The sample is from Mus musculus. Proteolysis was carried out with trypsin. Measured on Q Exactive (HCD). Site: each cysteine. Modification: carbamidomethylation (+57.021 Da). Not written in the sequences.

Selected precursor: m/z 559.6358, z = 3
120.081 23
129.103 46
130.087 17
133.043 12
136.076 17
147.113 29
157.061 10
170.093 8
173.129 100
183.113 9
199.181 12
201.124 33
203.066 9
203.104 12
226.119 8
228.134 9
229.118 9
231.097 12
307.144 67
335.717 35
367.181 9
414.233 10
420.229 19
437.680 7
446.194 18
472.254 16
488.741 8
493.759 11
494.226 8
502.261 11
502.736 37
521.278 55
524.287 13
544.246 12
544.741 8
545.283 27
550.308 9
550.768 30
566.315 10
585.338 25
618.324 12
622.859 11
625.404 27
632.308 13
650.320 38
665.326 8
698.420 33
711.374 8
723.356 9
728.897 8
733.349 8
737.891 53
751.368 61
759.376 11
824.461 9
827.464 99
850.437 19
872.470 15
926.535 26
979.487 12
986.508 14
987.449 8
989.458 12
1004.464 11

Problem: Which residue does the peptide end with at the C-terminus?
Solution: K (lysine).

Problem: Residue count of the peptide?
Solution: 14 residues in total.

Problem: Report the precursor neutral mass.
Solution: That works out to 1675.886 Da: (m/z − 1.00728) × 3.

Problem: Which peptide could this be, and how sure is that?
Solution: SDLRLIEVTETICK
Confidence: secure, 99%

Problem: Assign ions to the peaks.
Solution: 129.103 y(1)-H2O, 130.087 y(1)-NH3, 133.043 imm(C(cam)), 147.113 y(1), 173.129 VT-CO internal, 183.113 VT-H2O internal, 201.124 VT internal, 203.066 b(2), 203.104 TE-CO internal, 229.118 DL internal, 231.097 TE internal, 307.144 y(2), 367.181 y(6)-H2O++, 414.233 b(7)++, 420.229 y(3), 472.254 b(4), 521.278 y(4), 585.338 b(5), 632.308 y(5)-H2O, 650.320 y(5), 698.420 b(6), 751.368 y(6), 827.464 b(7), 850.437 y(7), 926.535 b(8), 979.487 y(8)